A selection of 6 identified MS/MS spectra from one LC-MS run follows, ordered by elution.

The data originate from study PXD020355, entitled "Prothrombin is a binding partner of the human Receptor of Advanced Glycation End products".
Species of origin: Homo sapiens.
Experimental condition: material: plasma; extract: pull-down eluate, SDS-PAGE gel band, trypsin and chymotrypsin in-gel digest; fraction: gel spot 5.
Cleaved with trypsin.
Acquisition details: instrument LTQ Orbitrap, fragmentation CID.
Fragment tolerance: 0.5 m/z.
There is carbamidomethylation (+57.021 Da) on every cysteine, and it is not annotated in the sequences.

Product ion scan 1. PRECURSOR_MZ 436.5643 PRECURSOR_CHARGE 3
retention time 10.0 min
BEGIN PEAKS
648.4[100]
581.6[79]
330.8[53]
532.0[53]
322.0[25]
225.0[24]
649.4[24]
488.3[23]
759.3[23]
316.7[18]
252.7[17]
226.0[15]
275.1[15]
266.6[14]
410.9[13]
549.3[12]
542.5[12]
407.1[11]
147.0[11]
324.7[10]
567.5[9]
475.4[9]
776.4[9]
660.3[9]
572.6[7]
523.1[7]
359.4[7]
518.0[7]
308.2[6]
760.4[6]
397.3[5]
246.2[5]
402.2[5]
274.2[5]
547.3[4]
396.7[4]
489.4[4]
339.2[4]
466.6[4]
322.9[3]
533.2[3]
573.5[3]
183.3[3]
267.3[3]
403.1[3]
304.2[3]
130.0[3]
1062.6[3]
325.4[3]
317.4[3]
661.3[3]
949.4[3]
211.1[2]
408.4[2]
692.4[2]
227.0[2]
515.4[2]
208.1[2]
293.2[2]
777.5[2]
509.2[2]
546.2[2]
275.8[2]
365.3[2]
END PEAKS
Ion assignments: 130.0 (y1-NH3), 147.0 (y1), 225.0 (b2), 246.2 (y2), 266.6 (b5(2+)), 324.7 (y5(2+)), 330.8 (b6(2+)), 359.4 (y3), 407.1 (a4), 410.9 (b7(2+)), 475.4 (b8(2+)), 488.3 (y4), 489.4 (y4 iso1), 532.0 (b9(2+)), 542.5 (y9(2+)), 581.6 (b10(2+)), 648.4 (y5), 649.4 (y5 iso1), 660.3 (b6), 661.3 (b6 iso1), 759.3 (y6-NH3), 760.4 (y6-NH3 iso1), 776.4 (y6), 777.5 (y6 iso1), 949.4 (b8), 1062.6 (b9)
Proposed peptide: SHPLPQCEIVK [0.95]
Molecular formula: C57H94N16O17S
Share of listed intensity explained: 70%
Measured neutral mass: 1306.671 Da

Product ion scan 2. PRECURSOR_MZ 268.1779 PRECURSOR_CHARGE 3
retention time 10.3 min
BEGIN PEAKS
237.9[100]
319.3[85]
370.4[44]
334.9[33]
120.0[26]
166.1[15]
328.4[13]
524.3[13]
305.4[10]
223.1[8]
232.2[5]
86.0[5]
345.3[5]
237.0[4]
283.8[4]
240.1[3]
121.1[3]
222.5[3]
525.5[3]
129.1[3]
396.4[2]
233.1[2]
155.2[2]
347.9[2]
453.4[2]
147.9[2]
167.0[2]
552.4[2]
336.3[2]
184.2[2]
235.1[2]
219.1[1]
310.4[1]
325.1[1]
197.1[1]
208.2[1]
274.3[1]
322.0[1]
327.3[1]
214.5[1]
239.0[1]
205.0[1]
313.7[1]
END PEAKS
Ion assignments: 120.0 (F immonium), 166.1 (y1), 283.8 (b5(2+)), 319.3 (b6(2+)), 345.3 (y6(2+)), 370.4 (b3)
Proposed peptide: LKKPVAF [0.99]
Molecular formula: C40H67N9O8
Share of listed intensity explained: 42%
Measured neutral mass: 801.512 Da

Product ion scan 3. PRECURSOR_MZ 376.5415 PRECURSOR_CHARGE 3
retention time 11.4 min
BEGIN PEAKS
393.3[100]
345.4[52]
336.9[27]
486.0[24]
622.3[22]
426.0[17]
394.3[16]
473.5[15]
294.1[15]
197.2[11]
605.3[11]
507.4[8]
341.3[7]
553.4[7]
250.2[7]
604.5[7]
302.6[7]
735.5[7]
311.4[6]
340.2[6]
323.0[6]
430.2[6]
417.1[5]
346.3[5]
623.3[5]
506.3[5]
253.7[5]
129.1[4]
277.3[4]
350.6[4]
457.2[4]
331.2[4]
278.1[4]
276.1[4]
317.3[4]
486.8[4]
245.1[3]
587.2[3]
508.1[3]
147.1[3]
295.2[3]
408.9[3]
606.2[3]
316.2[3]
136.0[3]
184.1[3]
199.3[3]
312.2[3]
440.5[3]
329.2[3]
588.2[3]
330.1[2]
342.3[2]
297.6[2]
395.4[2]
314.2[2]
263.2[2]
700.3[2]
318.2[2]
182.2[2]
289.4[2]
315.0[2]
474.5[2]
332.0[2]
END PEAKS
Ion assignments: 136.0 (Y immonium), 147.1 (y1), 197.2 (y3(2+)), 294.1 (y2), 393.3 (y3), 394.3 (y3 iso1), 426.0 (y7(2+)), 506.3 (y4), 507.4 (y8(2+)), 605.3 (b5-NH3), 606.2 (b5-NH3 iso1), 622.3 (b5), 623.3 (b5 iso1), 735.5 (b6)
Proposed peptide: NYKDTIVFK [0.99]
Molecular formula: C53H82N12O15
Share of listed intensity explained: 44%
Measured neutral mass: 1126.603 Da

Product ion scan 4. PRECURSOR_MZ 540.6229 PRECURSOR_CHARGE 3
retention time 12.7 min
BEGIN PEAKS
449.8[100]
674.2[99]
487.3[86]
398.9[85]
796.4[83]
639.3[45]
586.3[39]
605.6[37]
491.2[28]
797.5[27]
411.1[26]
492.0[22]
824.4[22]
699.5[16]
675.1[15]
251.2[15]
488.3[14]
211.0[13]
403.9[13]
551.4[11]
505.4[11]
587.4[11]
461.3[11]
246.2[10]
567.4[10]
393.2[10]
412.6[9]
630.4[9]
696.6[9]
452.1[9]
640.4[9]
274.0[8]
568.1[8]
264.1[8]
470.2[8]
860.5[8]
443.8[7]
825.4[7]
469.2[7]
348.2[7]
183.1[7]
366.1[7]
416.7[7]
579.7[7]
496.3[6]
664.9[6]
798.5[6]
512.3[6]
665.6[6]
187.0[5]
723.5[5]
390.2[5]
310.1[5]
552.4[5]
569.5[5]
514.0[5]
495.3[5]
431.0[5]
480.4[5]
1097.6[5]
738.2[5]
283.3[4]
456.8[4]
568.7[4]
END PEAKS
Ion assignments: 274.0 (b2), 390.2 (y3), 393.2 (b3-H2O), 398.9 (y7(2+)), 403.9 (b7-H2O(2+) or y11(3+)), 411.1 (b3), 412.6 (b7(2+)), 449.8 (y12(3+)), 461.3 (b8(2+)), 469.2 (y4-H2O), 470.2 (y4-NH3), 487.3 (y4), 488.3 (y4 iso1), 491.2 (y9(2+)), 567.4 (b10(2+)), 586.3 (y5), 587.4 (y5 iso1), 605.6 (y11(2+)), 639.3 (b5), 640.4 (b5 iso1), 674.2 (y12(2+)), 699.5 (y6), 796.4 (y7), 797.5 (y7 iso1), 824.4 (b7), 825.4 (b7 iso1)
Proposed peptide: SWHLDGKPLVPNEK [0.99]
Molecular formula: C74H114N20O21
Share of listed intensity explained: 74%
Measured neutral mass: 1618.847 Da

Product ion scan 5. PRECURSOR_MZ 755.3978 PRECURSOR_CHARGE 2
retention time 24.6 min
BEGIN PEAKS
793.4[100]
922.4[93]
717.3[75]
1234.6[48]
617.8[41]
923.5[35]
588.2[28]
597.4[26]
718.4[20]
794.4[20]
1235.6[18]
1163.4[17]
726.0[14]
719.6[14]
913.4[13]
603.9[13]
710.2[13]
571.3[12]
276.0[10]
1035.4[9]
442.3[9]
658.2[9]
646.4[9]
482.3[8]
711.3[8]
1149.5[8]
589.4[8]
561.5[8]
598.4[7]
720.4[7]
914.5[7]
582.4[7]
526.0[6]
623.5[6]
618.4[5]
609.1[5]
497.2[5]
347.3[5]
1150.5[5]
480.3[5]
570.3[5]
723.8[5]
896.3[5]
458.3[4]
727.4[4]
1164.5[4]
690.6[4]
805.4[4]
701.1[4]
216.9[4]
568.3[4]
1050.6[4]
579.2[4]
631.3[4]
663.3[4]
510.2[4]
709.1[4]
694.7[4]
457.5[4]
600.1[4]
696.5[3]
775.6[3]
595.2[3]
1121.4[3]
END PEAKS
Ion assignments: 276.0 (y2), 458.3 (a5), 595.2 (a6), 617.8 (b12(2+)), 717.3 (y6), 718.4 (y6 iso1), 793.4 (b8), 794.4 (b8 iso1), 1163.4 (b11), 1164.5 (b11 iso1), 1234.6 (b12), 1235.6 (b12 iso1)
Proposed peptide: LAVTTHGLPCLAWA [0.99]
Molecular formula: C69H108N18O18S
Share of listed intensity explained: 42%
Measured neutral mass: 1508.781 Da

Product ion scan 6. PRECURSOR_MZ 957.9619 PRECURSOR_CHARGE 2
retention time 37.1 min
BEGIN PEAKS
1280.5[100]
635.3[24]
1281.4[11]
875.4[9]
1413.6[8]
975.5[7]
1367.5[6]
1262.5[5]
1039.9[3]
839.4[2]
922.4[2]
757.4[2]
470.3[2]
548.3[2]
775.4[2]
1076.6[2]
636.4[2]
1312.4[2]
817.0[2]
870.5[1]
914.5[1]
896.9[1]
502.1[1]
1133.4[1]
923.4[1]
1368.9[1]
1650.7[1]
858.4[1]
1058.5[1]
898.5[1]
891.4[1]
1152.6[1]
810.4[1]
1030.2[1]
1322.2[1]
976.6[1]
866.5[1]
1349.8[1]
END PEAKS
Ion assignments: 635.3 (y6), 636.4 (y6 iso1), 839.4 (y8), 922.4 (y9-H2O), 923.4 (y9-H2O iso1), 975.5 (b9), 976.6 (b9 iso1), 1262.5 (b12-H2O), 1280.5 (b12), 1281.4 (b12 iso1), 1367.5 (b13), 1413.6 (y13)
Proposed peptide: ESATITCLVTGFSPADVF [0.99]
Molecular formula: C85H131N19O29S
Share of listed intensity explained: 79%
Measured neutral mass: 1913.909 Da